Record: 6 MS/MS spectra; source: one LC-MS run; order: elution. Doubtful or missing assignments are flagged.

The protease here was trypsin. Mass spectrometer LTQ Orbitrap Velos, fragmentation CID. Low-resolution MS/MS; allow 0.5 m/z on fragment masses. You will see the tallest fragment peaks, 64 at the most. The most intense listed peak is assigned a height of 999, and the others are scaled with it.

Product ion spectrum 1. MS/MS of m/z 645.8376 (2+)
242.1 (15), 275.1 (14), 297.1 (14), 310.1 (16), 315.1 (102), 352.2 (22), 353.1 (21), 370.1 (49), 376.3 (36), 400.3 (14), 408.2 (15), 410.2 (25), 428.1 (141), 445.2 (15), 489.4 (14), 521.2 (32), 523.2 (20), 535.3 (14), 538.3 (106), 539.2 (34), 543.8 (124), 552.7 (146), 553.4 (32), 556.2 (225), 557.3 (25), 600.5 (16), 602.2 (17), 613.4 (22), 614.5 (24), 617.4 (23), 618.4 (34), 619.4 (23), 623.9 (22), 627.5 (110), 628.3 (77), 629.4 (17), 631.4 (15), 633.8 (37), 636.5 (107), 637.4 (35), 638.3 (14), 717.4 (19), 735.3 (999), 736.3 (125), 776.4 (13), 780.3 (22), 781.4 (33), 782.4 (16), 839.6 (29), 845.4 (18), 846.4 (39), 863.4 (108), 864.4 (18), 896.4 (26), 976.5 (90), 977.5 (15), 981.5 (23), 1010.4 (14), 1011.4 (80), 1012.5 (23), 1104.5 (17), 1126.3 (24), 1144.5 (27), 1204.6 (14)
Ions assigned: 310.1 is y2+; 523.2 is y5+; 735.3 is y7+; 863.4 is y8+; 976.5 is y9+; 552.7 is y10++; 315.1 is b3+; 428.1 is b4+; 556.2 is b5+; 981.5 is b10+; 1144.5 is b11+; 846.4 is y8-NH3+; 410.2 is b4-H2O+; 538.3 is b5-H2O+; 557.3 is b5+ iso1; 736.3 is y7+ iso1; 977.5 is y9+ iso1
Sequence: SVQLQPN[+0.9840]GGVYK
Est. probability: 95%
Alternative assignments: -
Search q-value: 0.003 | Stretches of unproven order: S1-V2, P6-N7, G8-V10

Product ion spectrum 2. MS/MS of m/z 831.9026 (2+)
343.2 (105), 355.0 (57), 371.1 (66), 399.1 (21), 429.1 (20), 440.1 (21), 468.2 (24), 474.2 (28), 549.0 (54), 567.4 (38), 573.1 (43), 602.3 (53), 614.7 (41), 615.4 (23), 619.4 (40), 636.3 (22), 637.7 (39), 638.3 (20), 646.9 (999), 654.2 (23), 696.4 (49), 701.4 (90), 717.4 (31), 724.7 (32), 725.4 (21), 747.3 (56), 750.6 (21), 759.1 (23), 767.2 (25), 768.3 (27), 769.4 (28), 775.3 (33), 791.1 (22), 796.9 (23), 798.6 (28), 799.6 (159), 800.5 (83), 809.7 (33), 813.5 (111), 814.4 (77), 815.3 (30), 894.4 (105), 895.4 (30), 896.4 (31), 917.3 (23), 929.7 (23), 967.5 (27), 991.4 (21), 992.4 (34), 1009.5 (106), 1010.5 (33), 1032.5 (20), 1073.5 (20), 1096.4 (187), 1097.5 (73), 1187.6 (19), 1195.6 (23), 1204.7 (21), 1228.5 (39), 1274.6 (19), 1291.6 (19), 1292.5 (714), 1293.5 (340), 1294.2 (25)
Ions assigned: 619.4 is y5+; 747.3 is y7+; 894.4 is y8+; 1009.5 is y9+; 1096.4 is y10+; 1195.6 is y11+; 1292.5 is y12+; 646.9 is y12++; 371.1 is b4+; 468.2 is b5+; 567.4 is b6+; 769.4 is b8+; 602.3 is y5-NH3+; 991.4 is y9-H2O+; 992.4 is y9-NH3+; 1274.6 is y12-H2O+; 636.3 is b7-H2O+; 1228.5 is b13-H2O+; 343.2 is a4+; 895.4 is y8+ iso1; 1010.5 is y9+ iso1; 1097.5 is y10+ iso1; 1293.5 is y12+ iso1
Sequence: LTGVPVSN[+0.9840]M[+15.9949]GASDIER
Est. probability: 98%
Alternative assignments: -
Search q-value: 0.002 | Stretches of unproven order: L1-V4, G10-A11, S12-R16

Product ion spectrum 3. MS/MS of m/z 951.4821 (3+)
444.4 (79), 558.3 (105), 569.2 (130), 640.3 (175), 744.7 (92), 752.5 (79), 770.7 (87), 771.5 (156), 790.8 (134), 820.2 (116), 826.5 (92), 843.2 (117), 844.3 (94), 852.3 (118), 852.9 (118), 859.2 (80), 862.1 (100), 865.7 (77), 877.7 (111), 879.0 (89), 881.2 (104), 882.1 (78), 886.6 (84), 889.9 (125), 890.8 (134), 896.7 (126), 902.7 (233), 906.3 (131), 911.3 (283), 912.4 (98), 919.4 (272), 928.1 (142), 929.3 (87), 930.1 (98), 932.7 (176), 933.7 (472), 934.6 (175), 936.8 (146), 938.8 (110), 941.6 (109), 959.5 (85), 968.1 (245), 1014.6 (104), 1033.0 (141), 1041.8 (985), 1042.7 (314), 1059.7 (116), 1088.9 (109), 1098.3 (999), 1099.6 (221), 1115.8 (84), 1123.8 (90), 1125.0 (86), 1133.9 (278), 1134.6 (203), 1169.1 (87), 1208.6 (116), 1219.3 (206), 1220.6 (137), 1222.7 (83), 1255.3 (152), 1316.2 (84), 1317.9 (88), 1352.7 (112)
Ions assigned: 1222.7 is y11+; 911.3 is y17++; 968.1 is y18++; 1041.8 is y19++; 1098.3 is y20++; 1133.9 is y21++; 1219.3 is y23++; 865.7 is b17++; 930.1 is b19++; 569.2 is b6-NH3+; 444.4 is a5+
Sequence: LDDAGNALFNTNNGIVTAGLQIEHPEK at M+1
Est. probability: 85%
Alternative assignments: -
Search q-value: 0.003 | Stretches of unproven order: L1-A4, G5-N6, T11-V16, A18-G19, L20-K27

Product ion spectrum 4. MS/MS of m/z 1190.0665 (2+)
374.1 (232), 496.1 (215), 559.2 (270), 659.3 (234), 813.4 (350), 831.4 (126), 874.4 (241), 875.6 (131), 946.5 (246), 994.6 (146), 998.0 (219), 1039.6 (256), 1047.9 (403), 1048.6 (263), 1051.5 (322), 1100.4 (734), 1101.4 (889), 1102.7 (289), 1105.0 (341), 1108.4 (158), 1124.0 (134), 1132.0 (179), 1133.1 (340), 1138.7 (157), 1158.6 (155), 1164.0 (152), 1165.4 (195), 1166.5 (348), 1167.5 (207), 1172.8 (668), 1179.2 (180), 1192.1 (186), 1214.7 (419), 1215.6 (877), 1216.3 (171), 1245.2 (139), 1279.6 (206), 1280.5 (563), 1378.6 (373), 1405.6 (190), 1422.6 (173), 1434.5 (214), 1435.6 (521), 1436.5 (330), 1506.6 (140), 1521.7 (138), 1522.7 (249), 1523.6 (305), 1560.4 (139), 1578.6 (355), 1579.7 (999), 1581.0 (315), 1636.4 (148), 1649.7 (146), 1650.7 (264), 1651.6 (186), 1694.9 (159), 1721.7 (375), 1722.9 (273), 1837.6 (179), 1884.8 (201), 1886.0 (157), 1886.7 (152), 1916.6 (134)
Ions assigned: 559.2 is y5+; 874.4 is y7+; 1100.4 is y9+; 1215.6 is y10+; 1378.6 is y11+; 1435.6 is y12+; 1522.7 is y13+; 1579.7 is y14+; 1650.7 is y15+; 1721.7 is y16+; 1884.8 is y17+; 1047.9 is y19++; 1133.1 is y21++; 1279.6 is b13+; 1124.0 is y21-H2O++; 1436.5 is y12+ iso1; 1651.6 is y15+ iso1
Sequence: NGLPIYAAGSGYN[+0.9840]PEWENQGIK
Est. probability: 60%
Alternative assignments: -

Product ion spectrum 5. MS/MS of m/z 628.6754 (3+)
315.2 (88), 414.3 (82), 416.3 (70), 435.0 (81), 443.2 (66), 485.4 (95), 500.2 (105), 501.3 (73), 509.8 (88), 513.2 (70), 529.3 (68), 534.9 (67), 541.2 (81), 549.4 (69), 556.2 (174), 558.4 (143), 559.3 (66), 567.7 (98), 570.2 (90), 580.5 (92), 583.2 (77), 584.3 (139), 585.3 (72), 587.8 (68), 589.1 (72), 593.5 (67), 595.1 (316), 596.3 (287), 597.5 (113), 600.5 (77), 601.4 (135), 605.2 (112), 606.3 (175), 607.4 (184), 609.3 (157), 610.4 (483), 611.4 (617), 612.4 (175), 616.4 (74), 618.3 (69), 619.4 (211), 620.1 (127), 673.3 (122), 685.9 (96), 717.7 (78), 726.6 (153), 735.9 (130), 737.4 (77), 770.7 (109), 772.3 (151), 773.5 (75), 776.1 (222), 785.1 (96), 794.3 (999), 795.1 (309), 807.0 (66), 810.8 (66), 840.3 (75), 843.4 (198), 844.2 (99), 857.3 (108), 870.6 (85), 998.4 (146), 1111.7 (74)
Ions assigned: 315.2 is y3+; 414.3 is y4+; 558.4 is y6+; 673.3 is y7+; 772.3 is y8+; 443.2 is y9++; 607.4 is y12++; 500.2 is b5+; 998.4 is b10+; 1111.7 is b11+; 556.2 is b11++; 606.3 is b12++; 785.1 is b16++; 541.2 is y6-NH3+; 776.1 is b16-H2O++; 529.3 is a6+; 559.3 is y6+ iso1; 773.5 is y8+ iso1
Sequence: TAVVEGLAQEIVDGSVPAK at M+1
Est. probability: 90%
Alternative assignments: -
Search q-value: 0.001 | Stretches of unproven order: T1-E5, G6-L7, A8-E10, G14-S15, P17-K19

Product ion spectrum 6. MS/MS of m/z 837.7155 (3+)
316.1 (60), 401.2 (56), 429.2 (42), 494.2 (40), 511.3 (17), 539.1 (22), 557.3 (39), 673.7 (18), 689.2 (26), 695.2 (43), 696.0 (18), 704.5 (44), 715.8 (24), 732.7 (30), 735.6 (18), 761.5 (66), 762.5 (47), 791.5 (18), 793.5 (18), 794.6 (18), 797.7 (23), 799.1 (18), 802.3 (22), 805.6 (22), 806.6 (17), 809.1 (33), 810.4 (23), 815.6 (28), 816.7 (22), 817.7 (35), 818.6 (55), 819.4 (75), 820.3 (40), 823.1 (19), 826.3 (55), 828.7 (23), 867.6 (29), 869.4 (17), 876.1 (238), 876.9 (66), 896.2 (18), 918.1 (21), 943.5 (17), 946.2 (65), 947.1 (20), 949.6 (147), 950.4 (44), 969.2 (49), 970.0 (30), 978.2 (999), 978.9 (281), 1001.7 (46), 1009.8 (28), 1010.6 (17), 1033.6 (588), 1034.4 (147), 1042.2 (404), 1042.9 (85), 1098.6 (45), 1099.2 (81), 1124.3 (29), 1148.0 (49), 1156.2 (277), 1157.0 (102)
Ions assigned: 494.2 is y4+; 818.6 is y14++; 876.1 is y15++; 949.6 is y16++; 978.2 is y17++; 1042.2 is y18++; 1098.6 is y19++; 1156.2 is y20++; 316.1 is b3+; 429.2 is b4+; 557.3 is b5+; 539.1 is b5-H2O+
Sequence: AEDIQGFDIDSSINHFLDEAM[+15.9949]K
Est. probability: 75%
Alternative assignments: AEDIQGFDIDSSINHFLDESMK (confidence 10%)
More than one peptide fits the precursor and some of the fragments.